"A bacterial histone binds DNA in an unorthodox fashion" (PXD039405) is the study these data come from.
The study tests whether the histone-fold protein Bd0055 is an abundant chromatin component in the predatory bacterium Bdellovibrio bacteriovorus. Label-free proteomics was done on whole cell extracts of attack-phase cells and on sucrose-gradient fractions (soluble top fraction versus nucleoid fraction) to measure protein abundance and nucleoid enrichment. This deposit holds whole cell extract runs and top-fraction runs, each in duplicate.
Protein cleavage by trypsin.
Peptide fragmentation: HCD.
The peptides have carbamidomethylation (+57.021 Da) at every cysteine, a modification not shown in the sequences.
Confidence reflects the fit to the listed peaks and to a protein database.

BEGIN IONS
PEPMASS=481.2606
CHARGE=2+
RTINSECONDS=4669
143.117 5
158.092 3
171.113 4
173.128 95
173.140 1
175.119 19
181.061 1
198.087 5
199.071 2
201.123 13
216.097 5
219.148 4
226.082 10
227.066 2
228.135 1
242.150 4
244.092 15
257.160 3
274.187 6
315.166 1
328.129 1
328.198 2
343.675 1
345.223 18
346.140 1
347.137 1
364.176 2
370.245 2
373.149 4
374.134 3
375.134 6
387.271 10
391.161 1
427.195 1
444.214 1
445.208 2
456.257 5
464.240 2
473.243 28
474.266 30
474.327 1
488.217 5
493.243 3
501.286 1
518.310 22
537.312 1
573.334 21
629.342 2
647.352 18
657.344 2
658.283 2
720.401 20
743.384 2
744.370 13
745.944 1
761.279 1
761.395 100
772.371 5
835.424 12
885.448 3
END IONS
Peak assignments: 175.119 y1, 274.187 y2, 387.271 y3, 518.310 y4, 647.352 y5, 761.395 y6, 201.123 b2, 315.166 b3, 158.092 y1-NH3, 257.160 y2-NH3, 370.245 y3-NH3, 501.286 y4-NH3, 629.342 y5-H2O, 743.384 y6-H2O, 744.370 y6-NH3, 173.128 a2, 228.135 int(IN), 375.134 int(NEM), 473.243 int(EMLV), 488.217 int(INEM)
Suggested sequence: SINEMLVR
Probability: 99%
Lower-ranked matches: none close
Modified residues: none
Calculated mass: 960.5063 Da
Mass error: +0.4 ppm
Species: Bdellovibrio bacteriovorus
Neutral mass: 960.507 Da
Another precursor seems to contribute: QDFVEGIR [z=2] - 244.092 b2, 345.223 y3, 391.161 b3, 474.266 y4, 573.334 y5, 720.401 y6, 835.424 y7